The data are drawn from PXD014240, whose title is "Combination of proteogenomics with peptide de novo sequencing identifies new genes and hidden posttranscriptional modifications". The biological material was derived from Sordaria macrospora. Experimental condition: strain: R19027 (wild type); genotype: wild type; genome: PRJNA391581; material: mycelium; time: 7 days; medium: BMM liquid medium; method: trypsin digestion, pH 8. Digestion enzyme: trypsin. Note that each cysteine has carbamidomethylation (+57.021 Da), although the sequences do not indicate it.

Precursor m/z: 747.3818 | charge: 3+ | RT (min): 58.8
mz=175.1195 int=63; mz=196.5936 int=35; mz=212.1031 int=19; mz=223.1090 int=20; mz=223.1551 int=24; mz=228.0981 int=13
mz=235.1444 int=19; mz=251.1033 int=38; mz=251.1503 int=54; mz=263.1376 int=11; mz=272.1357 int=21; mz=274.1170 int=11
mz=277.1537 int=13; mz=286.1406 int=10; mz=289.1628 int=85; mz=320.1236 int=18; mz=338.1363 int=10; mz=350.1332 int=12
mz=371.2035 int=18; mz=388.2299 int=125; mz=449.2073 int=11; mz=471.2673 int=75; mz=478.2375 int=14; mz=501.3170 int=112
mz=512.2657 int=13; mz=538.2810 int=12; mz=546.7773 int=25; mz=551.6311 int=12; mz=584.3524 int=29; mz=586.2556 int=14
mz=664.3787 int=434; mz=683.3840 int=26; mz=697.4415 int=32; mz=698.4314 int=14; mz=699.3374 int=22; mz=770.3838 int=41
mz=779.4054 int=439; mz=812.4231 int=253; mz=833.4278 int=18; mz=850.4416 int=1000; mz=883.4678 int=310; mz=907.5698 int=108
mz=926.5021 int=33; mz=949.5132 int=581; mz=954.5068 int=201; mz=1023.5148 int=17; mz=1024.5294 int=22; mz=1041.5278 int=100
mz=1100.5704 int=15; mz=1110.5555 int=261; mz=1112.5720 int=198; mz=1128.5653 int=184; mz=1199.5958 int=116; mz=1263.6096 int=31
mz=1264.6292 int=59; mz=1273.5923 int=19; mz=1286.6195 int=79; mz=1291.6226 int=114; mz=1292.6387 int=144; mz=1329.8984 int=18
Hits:
  IIRDNAEAASSYVADYIVNR (very high)
Chemical formula: C97H154N28O33
Monoisotopic mass: 2239.1233 Da
Precursor mass error: +0.1 ppm
Matched intensity: 86%
Bond coverage: 14 of 19
Measured neutral mass: 2239.124 Da
Order not shown by the fragments: I1-A6
Fragment assignments: y1 175.1195, internal-SY-CO 223.1090, internal-YV-CO 235.1444, internal-SY 251.1033, internal-YV 263.1376, y2-NH3 272.1357, internal-YI 277.1537, internal-VAD 286.1406, y2 289.1628, internal-SSY-H2O 320.1236, internal-SSY 338.1363, internal-ADY 350.1332, y3-NH3 371.2035, y3 388.2299, y4 501.3170, b10-H2O^2+ 512.2657, y5 664.3787, b6 683.3840, y14-H2O^2+ 770.3838, y6 779.4054, b7 812.4231, y7-NH3 833.4278, y7 850.4416, b8 883.4678, a9 926.5021, y8 949.5132, b9 954.5068, b10-H2O 1023.5148, b10 1041.5278, a11 1100.5704, b11-H2O 1110.5555, y9 1112.5720, b11 1128.5653, y10 1199.5958, y11 1286.6195, b12 1291.6226